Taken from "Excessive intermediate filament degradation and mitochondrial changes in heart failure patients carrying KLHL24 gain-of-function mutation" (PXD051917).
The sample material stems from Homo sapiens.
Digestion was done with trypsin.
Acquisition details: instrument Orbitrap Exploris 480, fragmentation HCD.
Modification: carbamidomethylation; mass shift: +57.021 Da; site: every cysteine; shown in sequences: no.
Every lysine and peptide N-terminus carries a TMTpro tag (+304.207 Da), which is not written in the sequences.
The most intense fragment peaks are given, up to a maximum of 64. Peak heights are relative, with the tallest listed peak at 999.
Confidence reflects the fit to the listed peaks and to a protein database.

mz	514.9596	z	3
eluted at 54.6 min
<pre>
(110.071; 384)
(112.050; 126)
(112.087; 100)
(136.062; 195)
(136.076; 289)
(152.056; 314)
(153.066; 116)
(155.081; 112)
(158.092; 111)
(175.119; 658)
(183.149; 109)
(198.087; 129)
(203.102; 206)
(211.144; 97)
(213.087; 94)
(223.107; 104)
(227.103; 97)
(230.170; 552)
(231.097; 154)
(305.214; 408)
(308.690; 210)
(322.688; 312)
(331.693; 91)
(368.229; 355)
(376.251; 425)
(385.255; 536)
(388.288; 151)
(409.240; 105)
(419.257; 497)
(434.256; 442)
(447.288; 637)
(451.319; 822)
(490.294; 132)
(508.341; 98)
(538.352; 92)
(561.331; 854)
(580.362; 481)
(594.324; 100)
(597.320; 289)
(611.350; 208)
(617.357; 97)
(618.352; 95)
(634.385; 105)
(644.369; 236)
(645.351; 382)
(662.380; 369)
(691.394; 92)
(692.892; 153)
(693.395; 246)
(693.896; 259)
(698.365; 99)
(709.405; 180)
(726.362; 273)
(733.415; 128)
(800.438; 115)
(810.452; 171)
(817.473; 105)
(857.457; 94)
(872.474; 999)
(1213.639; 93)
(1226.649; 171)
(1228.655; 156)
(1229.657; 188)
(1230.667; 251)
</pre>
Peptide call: AANTATEEK [99%]
Mods: only the fixed ones | Formula: C53[13C]14H113N13[15N]4O23 | Calculated monoisotopic mass: 1541.8546 Da | Mass error: +1.5 ppm | Share of listed intensity explained: 33% | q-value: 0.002 | Protein's organism: Homo sapiens | Observed mass: 1541.857 Da | Residues the ladder does not order: none
Peak identities:
561.33	b3
451.32	y1
447.29	b2
580.36	y2
376.25	b1
305.21	tag ion
645.35	b4-17
662.38	b4
644.37	b4-18
709.41	y3
810.45	y4
733.42	b5
634.39	a4
691.39	y3-18